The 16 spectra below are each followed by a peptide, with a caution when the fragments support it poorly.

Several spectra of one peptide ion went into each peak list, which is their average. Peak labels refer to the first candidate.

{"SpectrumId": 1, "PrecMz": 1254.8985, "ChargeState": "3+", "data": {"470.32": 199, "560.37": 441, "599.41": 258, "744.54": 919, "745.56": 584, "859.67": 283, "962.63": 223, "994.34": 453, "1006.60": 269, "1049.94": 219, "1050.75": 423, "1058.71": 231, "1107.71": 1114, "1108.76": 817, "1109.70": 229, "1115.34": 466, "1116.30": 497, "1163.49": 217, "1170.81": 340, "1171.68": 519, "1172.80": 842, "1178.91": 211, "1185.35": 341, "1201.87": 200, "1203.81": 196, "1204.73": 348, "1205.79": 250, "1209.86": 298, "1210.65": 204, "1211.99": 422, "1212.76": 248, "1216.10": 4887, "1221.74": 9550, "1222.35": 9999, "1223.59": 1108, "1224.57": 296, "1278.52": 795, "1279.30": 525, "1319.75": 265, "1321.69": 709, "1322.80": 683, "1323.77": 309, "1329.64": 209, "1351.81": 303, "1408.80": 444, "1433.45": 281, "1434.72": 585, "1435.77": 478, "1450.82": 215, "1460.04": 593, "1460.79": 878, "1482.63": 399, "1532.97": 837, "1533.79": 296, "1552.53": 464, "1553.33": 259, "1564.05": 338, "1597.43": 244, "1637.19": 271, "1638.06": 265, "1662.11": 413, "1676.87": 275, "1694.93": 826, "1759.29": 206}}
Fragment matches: 1222.35 [y11]; 1221.74 [b21²⁺]; 1107.71 [y10]; 744.54 [y7]; 1108.76 [y10+i]; 1321.69 [y12]; 1322.80 [y12+i]; 1434.72 [y13]; 1435.77 [y13+i]; 560.37 [y5]; 859.67 [y8]; 1006.60 [y9]
Hits:
1. M(ox)STKEETFNNENDIEGNTEEIVDTFDALGLNEK | 90%

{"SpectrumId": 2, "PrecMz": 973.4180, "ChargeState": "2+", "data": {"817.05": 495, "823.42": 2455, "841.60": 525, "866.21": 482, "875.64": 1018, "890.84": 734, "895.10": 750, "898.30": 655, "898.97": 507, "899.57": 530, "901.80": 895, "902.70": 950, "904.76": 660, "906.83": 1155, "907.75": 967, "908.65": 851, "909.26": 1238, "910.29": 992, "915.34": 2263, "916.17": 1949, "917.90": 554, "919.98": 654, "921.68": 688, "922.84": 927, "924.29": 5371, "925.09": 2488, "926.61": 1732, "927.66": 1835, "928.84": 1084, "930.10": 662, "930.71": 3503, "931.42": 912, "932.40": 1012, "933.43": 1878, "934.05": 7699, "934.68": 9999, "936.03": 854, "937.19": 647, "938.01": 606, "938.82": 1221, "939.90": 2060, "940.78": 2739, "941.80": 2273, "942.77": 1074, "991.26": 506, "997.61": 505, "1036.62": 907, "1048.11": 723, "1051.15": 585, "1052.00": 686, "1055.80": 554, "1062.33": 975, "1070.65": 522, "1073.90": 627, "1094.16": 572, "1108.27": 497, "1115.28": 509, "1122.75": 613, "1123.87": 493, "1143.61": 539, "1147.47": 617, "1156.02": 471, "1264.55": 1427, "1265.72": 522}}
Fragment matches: 924.29 [p-H3PO4²⁺]; 823.42 [y6]; 1264.55 [y10]; 1036.62 [y8]; 1265.72 [y10+i]
Hits:
1. NTEAS(ph)VNNNVEENYLR | 80%
2. NT(ph)EASVNNNVEENYLR | 10%
Too few site-determining ions to place the modification firmly.

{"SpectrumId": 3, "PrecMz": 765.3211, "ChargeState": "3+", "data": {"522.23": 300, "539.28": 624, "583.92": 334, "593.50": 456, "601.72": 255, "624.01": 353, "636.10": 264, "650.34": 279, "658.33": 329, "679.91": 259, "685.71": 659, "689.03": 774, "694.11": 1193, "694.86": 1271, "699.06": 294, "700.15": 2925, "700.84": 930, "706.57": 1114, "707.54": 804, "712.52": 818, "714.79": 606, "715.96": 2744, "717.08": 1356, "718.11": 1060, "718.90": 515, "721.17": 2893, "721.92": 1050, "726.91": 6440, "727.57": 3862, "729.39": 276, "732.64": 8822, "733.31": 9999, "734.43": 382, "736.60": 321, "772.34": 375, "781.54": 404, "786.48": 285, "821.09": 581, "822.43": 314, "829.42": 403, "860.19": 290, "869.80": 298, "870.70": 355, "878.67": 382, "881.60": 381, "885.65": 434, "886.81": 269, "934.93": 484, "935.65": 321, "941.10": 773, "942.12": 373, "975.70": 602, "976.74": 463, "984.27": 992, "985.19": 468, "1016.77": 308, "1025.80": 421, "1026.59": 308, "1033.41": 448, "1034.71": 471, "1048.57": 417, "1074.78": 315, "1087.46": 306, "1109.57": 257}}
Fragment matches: no ion series assigned
Hits: none found

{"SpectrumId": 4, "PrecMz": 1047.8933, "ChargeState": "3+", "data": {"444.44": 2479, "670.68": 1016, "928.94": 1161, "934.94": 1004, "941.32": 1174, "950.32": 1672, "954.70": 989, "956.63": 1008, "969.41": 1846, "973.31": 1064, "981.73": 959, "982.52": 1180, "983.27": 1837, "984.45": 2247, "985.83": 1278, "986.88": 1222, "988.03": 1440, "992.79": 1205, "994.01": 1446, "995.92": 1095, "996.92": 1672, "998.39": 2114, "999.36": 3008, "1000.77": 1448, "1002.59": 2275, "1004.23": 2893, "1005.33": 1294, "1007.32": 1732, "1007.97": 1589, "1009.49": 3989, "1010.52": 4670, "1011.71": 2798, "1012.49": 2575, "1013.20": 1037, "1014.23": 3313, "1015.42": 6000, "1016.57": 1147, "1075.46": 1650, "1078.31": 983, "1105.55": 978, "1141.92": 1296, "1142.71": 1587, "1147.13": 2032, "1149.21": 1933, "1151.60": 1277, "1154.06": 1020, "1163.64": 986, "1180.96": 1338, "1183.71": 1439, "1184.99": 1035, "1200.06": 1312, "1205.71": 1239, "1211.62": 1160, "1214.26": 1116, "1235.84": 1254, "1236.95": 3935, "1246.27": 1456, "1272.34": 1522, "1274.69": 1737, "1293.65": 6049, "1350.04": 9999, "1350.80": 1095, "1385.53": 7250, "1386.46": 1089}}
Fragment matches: 1350.04 [b24²⁺]; 1385.53 [b25²⁺]; 1293.65 [b23²⁺]; 1236.95 [b22²⁺]; 444.44 [y4]; 1274.69 [b12]; 1142.71 [y10]; 1000.77 [b18²⁺]; 982.52 [y9]; 1211.62 [y21²⁺]; 934.94 [y16²⁺]
Hits:
1. TATFVISSLQLINYDYVAC(cam)QALILAPTR | 60%

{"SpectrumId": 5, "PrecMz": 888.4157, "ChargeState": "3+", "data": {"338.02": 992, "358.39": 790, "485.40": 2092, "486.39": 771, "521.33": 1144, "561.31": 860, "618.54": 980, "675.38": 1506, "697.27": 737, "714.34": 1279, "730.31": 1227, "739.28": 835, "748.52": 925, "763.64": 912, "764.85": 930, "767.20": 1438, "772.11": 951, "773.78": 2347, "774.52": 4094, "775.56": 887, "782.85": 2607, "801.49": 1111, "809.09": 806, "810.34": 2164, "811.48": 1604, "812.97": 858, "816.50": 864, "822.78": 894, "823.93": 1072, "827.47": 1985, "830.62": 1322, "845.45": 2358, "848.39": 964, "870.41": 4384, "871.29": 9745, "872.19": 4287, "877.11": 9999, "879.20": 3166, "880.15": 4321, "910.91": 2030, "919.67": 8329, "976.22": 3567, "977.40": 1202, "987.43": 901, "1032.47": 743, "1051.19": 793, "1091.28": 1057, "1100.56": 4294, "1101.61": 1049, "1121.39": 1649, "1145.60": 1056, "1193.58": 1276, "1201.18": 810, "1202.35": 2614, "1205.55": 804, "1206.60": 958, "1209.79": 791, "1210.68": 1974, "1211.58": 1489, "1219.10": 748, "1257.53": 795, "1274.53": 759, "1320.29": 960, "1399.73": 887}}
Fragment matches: 1100.56 [b10]; 782.85 [y15²⁺]; 810.34 [b8-NH3]; 827.47 [b8]; 1210.68 [b23²⁺]; 714.34 [b7]; 1101.61 [b10+i]; 848.39 [y8]; 987.43 [b9]; 739.28 [y14²⁺]; 1209.79 [y23-H2O²⁺]; 358.39 [y3]; 1032.47 [y19²⁺]; 697.27 [b7-NH3]
Hits:
1. NLGDSNLLC(cam)ISQNNNGTSSQSTNPK | 90%

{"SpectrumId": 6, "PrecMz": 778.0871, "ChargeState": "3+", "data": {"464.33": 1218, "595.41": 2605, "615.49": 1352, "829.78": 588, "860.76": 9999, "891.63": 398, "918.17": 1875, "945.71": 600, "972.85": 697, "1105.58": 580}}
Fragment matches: 860.76 [y14²⁺]; 595.41 [b5-H2O]; 615.49 [y5]; 829.78 [y7]
Hits:
1. EKLELPYELLC(cam)DVDKNLLK | 60%

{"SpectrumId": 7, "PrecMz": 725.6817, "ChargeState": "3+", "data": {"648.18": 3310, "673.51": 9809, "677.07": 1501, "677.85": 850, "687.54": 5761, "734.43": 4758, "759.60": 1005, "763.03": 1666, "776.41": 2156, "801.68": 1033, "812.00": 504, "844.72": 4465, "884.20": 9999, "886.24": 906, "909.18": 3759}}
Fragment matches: 734.43 [b6-H3PO4]; 776.41 [y6]; 763.03 [y12²⁺]
Hits:
1. YVKEMT(ph)PEEIVNSRPFR | 45%
2. YVKEMTPEEIVNS(ph)RPFR | 15%
Too few site-determining ions to place the modification firmly.

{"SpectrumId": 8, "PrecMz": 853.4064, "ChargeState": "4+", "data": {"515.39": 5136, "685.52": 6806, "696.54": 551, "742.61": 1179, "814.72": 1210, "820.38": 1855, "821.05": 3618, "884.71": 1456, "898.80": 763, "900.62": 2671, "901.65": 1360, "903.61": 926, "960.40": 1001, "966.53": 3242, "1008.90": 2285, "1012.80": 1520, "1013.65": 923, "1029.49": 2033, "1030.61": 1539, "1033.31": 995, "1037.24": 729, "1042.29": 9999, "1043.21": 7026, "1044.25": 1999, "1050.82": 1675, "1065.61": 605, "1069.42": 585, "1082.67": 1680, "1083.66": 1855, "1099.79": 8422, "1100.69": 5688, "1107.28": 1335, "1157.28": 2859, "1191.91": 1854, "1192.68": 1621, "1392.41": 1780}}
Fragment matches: 1099.79 [b17²⁺]; 685.52 [y6]; 1100.69 [y10]; 515.39 [y4]; 966.53 [b24³⁺]; 900.62 [y8]; 1008.90 [b25³⁺]; 1083.66 [y10-NH3]; 1191.91 [b19²⁺]; 1392.41 [b23²⁺]; 1082.67 [y10-H2O]; 1050.82 [b17-H3PO4²⁺]; 901.65 [y8+i]; 1107.28 [b18-H3PO4²⁺]; 742.61 [b11²⁺]; 960.40 [b7]
Hits:
1. KYDYFENKS(ph)LDDEDLELIAENTGIQVIR | 80%
2. KYDY(ph)FENKSLDDEDLELIAENTGIQVIR | 10%
3. KY(ph)DYFENKSLDDEDLELIAENTGIQVIR | 10%
Too few site-determining ions to place the modification firmly.

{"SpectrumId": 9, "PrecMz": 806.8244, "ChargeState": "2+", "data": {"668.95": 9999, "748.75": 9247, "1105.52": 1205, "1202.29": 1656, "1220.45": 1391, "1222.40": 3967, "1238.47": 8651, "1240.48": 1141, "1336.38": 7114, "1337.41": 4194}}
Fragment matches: 668.95 [y11²⁺]; 1238.47 [y11-H3PO4]; 1336.38 [y11]; 1337.41 [y11+i]; 1222.40 [y10]; 1202.29 [b10]
Hits:
1. YINDGS(ph)DDLETYK | 70%
2. YINDGSDDLET(ph)YK | 15%
Too few site-determining ions to place the modification firmly.

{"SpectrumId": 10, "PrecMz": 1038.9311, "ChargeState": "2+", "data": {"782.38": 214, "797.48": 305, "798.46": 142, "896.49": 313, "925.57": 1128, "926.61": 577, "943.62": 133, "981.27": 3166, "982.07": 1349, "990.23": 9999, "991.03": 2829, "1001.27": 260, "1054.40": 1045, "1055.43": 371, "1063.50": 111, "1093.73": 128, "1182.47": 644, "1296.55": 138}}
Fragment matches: 990.23 [p-H3PO4²⁺]; 925.57 [b8-H3PO4]; 1054.40 [y10]; 1182.47 [y11]; 926.61 [b8-H3PO4+i]; 1055.43 [y10+i]; 797.48 [b7-H3PO4]; 782.38 [b6]; 798.46 [b7-H3PO4+i]; 1093.73 [b10-H3PO4]
Hits:
1. RLSS(ph)EEIKPAGC(cam)C(cam)SAAC(cam)T | 30%
2. RLS(ph)SEEIKPAGC(cam)C(cam)SAAC(cam)T | 30%
Too few site-determining ions to place the modification firmly.

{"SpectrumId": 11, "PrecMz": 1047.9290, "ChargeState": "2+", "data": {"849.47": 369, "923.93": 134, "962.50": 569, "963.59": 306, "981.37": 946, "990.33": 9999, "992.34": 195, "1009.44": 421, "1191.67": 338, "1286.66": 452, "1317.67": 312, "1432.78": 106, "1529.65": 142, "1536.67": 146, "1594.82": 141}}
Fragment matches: 990.33 [a8]; 962.50 [y8]; 849.47 [y7]; 1191.67 [y10]; 1317.67 [y12-H3PO4]; 963.59 [y8+i]; 1536.67 [b13-H3PO4]; 1594.82 [y14-H3PO4]
Hits:
1. C(cam)IEYNGS(ph)NDLC(cam)EVEKGK | 90%

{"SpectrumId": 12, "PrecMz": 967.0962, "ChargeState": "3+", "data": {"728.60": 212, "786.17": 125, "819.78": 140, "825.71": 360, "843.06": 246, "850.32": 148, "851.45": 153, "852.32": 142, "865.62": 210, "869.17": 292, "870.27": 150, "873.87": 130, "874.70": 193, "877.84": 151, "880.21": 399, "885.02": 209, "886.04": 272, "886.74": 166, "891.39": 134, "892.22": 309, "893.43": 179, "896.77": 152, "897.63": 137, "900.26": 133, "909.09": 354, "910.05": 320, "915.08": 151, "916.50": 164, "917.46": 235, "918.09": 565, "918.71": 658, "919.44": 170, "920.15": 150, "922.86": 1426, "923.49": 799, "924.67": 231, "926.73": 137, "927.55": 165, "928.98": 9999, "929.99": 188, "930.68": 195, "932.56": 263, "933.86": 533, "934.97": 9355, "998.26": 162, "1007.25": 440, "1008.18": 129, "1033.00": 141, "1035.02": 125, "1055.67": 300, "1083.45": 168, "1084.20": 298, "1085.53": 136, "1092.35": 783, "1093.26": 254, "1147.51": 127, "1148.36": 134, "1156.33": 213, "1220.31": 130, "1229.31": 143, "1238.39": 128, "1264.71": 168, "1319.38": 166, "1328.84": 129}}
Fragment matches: 922.86 [b15²⁺]; 1007.25 [y18²⁺]; 1156.33 [y21²⁺]; 865.62 [b14²⁺]
Hits:
1. (ac)-S(ph)SEYQGLLNSKDREDESNGAHLAEK | 45%
2. (ac)-SSEY(ph)QGLLNSKDREDESNGAHLAEK | 20%
3. (ac)-SS(ph)EYQGLLNSKDREDESNGAHLAEK | 20%
Too few site-determining ions to place the modification firmly.

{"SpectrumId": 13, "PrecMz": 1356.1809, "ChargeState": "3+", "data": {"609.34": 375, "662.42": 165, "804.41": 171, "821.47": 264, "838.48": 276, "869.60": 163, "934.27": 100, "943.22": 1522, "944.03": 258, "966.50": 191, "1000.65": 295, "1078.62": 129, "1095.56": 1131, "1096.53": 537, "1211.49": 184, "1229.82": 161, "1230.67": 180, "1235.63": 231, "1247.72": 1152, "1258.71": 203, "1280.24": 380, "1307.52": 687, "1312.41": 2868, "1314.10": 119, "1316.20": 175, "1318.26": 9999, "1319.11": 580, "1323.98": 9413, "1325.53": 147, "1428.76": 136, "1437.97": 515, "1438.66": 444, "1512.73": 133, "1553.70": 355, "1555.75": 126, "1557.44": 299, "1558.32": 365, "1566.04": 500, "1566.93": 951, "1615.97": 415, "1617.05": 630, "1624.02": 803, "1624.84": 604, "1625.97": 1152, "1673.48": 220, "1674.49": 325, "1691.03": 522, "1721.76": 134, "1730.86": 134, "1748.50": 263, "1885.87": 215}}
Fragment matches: 1318.26 [y33³⁺]; 1323.98 [p-H3PO4³⁺]; 1312.41 [y33-H2O³⁺]; 943.22 [y16-H3PO4²⁺]; 1095.56 [y9]; 1624.02 [y27²⁺]; 1096.53 [y9+i]; 1691.03 [y29-H3PO4²⁺]; 1437.97 [b25-H3PO4²⁺]; 1438.66 [y12]; 609.34 [y5]; 1553.70 [y13]; 1674.49 [y28²⁺]; 1000.65 [y17-H3PO4²⁺]; 838.48 [y7]; 966.50 [y8]
Hits:
1. NDDIMMTPNNNHNNNTEDFS(ph)DDDLDEKNDEMSSR | 70%
2. NDDIMMT(ph)PNNNHNNNTEDFSDDDLDEKNDEMSSR | 10%
3. NDDIMMTPNNNHNNNT(ph)EDFSDDDLDEKNDEMSSR | 10%
Too few site-determining ions to place the modification firmly.

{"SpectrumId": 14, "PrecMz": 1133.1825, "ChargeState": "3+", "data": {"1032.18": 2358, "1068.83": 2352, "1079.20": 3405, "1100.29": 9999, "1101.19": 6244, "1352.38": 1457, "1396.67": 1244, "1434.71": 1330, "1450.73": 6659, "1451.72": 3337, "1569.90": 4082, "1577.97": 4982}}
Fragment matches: 1450.73 [y12]; 1577.97 [b26²⁺]; 1451.72 [y12+i]; 1352.38 [b22²⁺]
Hits:
1. HINHYKNEQDTNNTHTPNHDEYSHNLPK | 60%

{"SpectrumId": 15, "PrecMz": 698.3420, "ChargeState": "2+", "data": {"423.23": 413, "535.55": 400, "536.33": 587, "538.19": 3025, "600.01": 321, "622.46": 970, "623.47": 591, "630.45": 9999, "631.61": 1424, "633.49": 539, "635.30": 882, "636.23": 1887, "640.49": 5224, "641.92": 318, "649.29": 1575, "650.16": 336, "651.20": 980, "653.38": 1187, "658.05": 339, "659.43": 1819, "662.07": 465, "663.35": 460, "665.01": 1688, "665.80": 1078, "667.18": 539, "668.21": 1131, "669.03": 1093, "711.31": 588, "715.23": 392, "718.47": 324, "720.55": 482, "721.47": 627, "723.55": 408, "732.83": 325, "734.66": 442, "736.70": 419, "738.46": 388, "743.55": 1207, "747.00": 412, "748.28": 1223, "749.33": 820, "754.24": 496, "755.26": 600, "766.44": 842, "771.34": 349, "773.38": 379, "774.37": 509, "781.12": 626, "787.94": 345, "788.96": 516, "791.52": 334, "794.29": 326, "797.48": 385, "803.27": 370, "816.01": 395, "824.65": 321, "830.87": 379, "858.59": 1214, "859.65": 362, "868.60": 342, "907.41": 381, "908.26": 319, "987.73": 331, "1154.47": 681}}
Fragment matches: 630.45 [y6]; 538.19 [b4]; 636.23 [b5-NH3]; 649.29 [p-H3PO4²⁺]; 631.61 [y6+i]; 748.28 [b6-H2O]; 858.59 [y8]; 743.55 [y7]; 653.38 [b5]; 668.21 [b6-H3PO4]; 635.30 [b5-H2O]; 766.44 [b6]; 1154.47 [y10]; 859.65 [y8+i]; 987.73 [y9]
Hits:
1. QIS(ph)EDIPSSVIK | 90%

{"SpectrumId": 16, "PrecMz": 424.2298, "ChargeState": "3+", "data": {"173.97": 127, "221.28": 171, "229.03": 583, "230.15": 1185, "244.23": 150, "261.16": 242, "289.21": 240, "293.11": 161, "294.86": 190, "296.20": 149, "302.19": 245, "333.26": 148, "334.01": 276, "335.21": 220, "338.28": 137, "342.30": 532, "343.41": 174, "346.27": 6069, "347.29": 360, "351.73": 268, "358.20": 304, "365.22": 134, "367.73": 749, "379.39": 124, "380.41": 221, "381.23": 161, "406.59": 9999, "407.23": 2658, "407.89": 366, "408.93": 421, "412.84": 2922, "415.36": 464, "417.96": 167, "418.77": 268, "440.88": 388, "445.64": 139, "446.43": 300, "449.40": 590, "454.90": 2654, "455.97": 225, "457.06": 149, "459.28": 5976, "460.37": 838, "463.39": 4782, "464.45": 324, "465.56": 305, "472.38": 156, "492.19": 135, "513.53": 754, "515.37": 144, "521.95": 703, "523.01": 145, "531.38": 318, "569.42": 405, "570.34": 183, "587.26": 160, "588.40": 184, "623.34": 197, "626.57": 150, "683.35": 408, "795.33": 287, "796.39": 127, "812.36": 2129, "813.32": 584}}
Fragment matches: 406.59 [b7²⁺]; 346.27 [y3]; 459.28 [y4]; 463.39 [b8²⁺]; 812.36 [b7]; 230.15 [y4²⁺]; 460.37 [y4+i]; 521.95 [y9²⁺]; 813.32 [b7+i]; 229.03 [b2]; 408.93 [y7²⁺]; 683.35 [b6]; 569.42 [b5]; 351.73 [y6²⁺]; 289.21 [y2]; 570.34 [b5+i]
Hits:
1. VEILNNELGNR | 99%

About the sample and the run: The sample is from Plasmodium falciparum. The method of fragmentation was CID. MS2 resolution: low (0.5 m/z tolerance).